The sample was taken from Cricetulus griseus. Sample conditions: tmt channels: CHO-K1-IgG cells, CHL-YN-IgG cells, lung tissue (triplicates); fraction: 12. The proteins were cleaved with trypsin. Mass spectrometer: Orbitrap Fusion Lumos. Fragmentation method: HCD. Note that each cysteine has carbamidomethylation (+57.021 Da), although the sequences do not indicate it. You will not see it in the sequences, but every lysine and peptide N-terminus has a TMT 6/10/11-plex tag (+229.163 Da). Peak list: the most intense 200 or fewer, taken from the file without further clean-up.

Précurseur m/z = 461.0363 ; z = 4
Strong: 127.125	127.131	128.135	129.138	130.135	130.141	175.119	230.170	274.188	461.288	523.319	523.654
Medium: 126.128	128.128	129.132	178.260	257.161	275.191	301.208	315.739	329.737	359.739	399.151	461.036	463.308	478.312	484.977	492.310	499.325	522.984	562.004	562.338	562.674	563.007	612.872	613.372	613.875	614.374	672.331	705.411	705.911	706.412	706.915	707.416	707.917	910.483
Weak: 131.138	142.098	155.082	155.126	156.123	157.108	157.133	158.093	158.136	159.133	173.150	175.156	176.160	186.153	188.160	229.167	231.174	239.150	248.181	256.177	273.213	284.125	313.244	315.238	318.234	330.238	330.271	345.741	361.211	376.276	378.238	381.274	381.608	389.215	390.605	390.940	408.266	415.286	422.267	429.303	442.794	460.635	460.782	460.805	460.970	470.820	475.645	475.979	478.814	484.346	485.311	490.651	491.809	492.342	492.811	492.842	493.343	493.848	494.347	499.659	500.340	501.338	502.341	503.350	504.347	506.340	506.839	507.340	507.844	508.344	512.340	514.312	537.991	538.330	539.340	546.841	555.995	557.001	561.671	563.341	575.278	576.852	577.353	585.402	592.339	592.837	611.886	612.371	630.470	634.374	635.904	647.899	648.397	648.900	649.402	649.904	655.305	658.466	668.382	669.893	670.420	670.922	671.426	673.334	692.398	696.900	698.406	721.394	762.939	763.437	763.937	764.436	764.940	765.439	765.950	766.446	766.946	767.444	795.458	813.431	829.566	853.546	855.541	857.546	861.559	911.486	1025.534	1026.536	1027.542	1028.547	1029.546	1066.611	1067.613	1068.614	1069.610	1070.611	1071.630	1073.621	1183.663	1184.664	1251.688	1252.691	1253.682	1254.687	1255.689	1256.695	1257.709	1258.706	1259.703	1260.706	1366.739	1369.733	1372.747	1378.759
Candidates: {"AKPGKPGEDVR": "99%"}
Elemental formula: C73[13C]12H144N19[15N]3O22; Intensity explained: 56%; Bonds covered: 7 of 10; Source protein: Succinyl-CoA:3-ketoacid-coenzyme A transferase (H671_2g6092, A0A061IF68); Taxon: Cricetulus griseus; Order taken from the database: P3-K5, G7-E8
Interpreted peaks: y1 at 175.12, y2 at 274.19, y3 at 389.22, y5 at 575.28, y6 at 672.33, y9 at 1183.66, y9²⁺ at 592.34, y10³⁺ at 514.31, b1 at 301.21, b2 at 658.47, b2²⁺ at 329.74, b5²⁺ at 585.40, b5³⁺ at 390.61, b8³⁺ at 484.98, b9³⁺ at 523.32, y1-H2O at 157.11, y1-NH3 at 158.09, y2-H2O at 256.18, y2-NH3 at 257.16, y6-NH3 at 655.31, a1 at 273.21, a2 at 630.47, p⁴⁺ at 461.04, internal PG at 155.08, internal PGE at 284.13, internal PGED at 399.15, internal GK at 415.29, internal KPG at 512.34, internal PGKPGE at 795.46, cleaved tag at 230.17, reporter ion at 126.13, reporter ion at 127.13, reporter ion at 127.13, reporter ion at 128.13, reporter ion at 128.14, reporter ion at 129.13, reporter ion at 129.14, reporter ion at 130.14, reporter ion at 130.14, reporter ion at 131.14, cleaved tag iso1 at 231.17, y2 iso1 at 275.19, b2²⁺ iso1 at 330.24, b5³⁺ iso1 at 390.94, b8³⁺ iso1 at 485.31, b9³⁺ iso1 at 523.65, y9²⁺ iso1 at 592.84, y6 iso1 at 673.33, y9 iso1 at 1184.66